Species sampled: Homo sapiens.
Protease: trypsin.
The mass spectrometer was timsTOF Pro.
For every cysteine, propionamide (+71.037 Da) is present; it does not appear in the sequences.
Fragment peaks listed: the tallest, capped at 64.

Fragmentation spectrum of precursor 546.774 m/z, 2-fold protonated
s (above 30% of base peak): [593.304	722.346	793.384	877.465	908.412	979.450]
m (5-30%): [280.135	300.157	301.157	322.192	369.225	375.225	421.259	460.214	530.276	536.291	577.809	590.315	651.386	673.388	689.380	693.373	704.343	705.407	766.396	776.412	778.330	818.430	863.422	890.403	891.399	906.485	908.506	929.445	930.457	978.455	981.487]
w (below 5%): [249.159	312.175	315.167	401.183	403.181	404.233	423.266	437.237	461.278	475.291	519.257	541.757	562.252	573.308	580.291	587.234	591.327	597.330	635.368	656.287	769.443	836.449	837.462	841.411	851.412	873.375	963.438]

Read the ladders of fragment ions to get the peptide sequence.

The precursor is at m/z 546.774, its charge is 2+, and its neutral mass is 1091.533 Da.

y series, read from the C-terminus, beginning at water plus a proton (19.018):
y2 322.192: +303.174 = tentatively F + R, order unknown
y3 421.259: +99.067 = V
y4 536.291: +115.032 = D
y5 593.304: +57.013 = G
y6 722.346: +129.042 = E
y7 793.384: +71.038 = A
y8 908.412: +115.028 = D
y9 979.450: +71.038 = A
From the end of the y ladder to the whole peptide (MH+): 113.09 = L/I

That gives LADAEGDV[303.174]; these steps do not settle the rest. L is written for L/I.

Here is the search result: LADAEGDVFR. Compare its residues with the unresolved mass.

303.174: FR, 303.170 by calculation
Whole peptide: calculated 1091.525 Da, measured 1091.533.

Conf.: 99%
What each peak is:
| m/z | ion |
|---|---|
| 300.157 | b3 |
| 322.192 | y2 |
| 404.233 | y3-NH3 |
| 421.259 | y3 |
| 519.257 | y4-NH3 |
| 536.291 | y4 |
| 593.304 | y5 |
| 704.343 | y6-H2O |
| 722.346 | y6 |
| 793.384 | y7 |
| 890.403 | y8-H2O |
| 891.399 | y8-NH3 |
| 908.412 | y8 |
| 979.450 | y9 |